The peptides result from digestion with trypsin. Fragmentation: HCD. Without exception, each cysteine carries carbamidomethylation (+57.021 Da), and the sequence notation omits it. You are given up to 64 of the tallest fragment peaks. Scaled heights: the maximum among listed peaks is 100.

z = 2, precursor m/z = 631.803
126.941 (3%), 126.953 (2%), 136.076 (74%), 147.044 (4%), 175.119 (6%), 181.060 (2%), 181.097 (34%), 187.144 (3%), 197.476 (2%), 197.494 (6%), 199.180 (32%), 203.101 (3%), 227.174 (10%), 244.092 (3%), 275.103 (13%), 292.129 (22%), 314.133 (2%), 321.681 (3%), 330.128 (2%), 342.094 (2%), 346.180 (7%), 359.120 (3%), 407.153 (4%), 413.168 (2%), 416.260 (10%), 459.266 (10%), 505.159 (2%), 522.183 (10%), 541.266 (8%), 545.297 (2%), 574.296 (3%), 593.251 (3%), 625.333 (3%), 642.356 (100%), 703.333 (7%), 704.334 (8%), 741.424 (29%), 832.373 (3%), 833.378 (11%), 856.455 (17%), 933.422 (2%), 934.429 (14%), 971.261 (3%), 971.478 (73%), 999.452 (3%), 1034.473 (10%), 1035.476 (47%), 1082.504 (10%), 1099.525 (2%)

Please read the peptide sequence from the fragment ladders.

The uncharged mass of the precursor at m/z 631.803 (2+) is 1261.591 Da.

We read the y series from the C-terminus, starting from water plus a proton (19.018):
y1 175.119: +156.101 = R
y 416.260: +241.141 = a gap consistent with L/I + Q
y 545.297: +129.037 = E
y 642.356: +97.059 = P
y 741.424: +99.068 = V
y 856.455: +115.031 = D
y 971.478: +115.023 = D
y 1099.525: +128.047 = Q
Interval from the last y ion to the full peptide (MH+): 163.07 = Y

b series | from N-terminus | start H+ (1.007):
b2 292.129: +291.122 = a gap consistent with Q + Y
b3 407.153: +115.024 = D
b4 522.183: +115.030 = D

Sequence with mass gaps: YQDDVPE[gap 241.141]R.

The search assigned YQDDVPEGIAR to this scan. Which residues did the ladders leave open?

- GIA: calculated 241.143, observed 241.141
Peptide mass: 1261.594 Da (calculated).

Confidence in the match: 99%
Fragment assignments: imm Y 136.076, y1 175.119, QD internal 244.092, b2-NH3 275.103, b2 292.129, y6^2+ 321.681, DDV internal 330.128, QDD internal 359.120, b3 407.153, y4 416.260, b4-NH3 505.159, b4 522.183, y10-H2O^2+ 541.266, y5 545.297, y6-NH3 625.333, y6 642.356, y7 741.424, y8 856.455, y9 971.478, y10-NH3 1082.504, y10 1099.525
Probably mixed in: LITTEEDIGGGR, charge 2, m/z 630.83; its peaks: b2 227.174, y4 346.180, y5 459.266, y6 574.296, y7 703.333, y8 832.373, y9 933.422, y10 1034.473